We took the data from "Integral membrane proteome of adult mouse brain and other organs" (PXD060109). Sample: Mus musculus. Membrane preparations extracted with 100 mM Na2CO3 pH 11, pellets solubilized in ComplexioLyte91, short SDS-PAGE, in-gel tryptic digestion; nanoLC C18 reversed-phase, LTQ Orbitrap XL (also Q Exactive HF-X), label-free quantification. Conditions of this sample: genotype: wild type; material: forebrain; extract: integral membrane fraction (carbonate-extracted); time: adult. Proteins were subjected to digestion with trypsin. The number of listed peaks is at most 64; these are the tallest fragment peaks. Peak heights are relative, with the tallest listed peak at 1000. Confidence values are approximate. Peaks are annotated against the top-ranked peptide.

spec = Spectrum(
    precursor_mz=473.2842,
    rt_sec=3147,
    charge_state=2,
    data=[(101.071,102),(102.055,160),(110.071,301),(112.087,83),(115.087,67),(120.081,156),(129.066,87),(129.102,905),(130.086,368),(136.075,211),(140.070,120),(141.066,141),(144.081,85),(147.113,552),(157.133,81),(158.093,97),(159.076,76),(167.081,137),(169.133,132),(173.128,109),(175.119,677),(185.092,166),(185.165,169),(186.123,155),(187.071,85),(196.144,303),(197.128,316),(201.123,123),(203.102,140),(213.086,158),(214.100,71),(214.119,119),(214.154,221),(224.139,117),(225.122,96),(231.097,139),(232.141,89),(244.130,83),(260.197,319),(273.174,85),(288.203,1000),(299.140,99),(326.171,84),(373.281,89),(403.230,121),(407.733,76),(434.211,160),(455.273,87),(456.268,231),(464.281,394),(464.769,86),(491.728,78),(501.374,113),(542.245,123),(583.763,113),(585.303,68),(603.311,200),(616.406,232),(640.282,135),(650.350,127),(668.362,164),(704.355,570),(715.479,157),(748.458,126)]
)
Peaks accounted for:
147.11  y1 +K
260.20  y2 +L
373.28  y3 +L
501.37  y4 +K
616.41  y5 +D
715.48  y6 +V
231.10  b2 +ET
129.10  y1-H2O
130.09  y1-NH3
213.09  b2-H2O
668.36  b6-H2O
102.06  a1
203.10  a2
464.28  p-H2O 2+
464.77  p-NH3 2+
Possible identities:
1) ETVDKLLK | 0.99
Formula: C42H76N10O14 | Monoisotopic mass: 944.5542 Da | Precursor error: -0.4 ppm | Backbone bonds with an ion: 6 of 7 | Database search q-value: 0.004 | Organism: Mus musculus | Neutral mass: 944.554 Da | Residues the ladder does not order: E1-T2